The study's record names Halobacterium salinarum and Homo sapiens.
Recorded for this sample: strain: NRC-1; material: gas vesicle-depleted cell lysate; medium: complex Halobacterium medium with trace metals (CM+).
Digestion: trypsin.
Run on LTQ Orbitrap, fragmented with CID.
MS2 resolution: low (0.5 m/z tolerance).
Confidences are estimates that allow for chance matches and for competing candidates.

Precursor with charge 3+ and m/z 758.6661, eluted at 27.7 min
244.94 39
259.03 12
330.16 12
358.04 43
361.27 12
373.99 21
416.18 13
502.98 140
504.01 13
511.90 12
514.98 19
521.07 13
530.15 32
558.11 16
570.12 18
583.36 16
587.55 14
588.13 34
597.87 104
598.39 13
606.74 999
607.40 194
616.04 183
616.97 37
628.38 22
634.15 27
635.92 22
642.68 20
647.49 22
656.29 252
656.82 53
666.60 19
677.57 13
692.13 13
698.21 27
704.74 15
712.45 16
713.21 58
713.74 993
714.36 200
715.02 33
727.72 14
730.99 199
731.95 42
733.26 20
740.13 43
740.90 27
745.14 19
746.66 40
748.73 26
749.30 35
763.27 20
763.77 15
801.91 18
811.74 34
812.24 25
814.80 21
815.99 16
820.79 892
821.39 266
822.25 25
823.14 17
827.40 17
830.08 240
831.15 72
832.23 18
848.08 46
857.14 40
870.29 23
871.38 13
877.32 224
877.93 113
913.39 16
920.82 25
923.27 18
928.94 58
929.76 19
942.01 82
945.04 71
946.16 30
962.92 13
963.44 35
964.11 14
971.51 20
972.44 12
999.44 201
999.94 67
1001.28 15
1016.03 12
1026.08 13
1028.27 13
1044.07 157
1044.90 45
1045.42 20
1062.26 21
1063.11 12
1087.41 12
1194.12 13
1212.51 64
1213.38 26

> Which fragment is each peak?
698.21: y6; 870.29: y8 +GD; 1212.51: y12; 606.74: y12^2; 656.29: y13^2 +V; 713.74: y14^2 +D; 820.79: y16^2 +DV; 877.32: y17^2 +L; 942.01: y18^2 +E; 999.44: y19^2 +D; 634.15: b5; 749.30: b6 +D; 963.44: b8 +VD; 597.87: y12-H2O^2; 871.38: y8 M+1; 1213.38: y12 M+1

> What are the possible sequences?
EFDELDVDVPSGTGDDAEHAR 0.99

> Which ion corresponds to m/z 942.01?
The signal at m/z 942.01 corresponds to y18^2, namely the last 18 residues (ELDVDVPSGTGDDAEHAR), charge 2+.

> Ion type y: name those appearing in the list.
y6, y8, y12, y13, y14, y16, y17, y18 and y19.

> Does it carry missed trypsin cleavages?
None.

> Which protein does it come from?
Uncharacterized protein (VNG_1314H, Q9HQ60, Halobacterium salinarum), residues 38 to 58.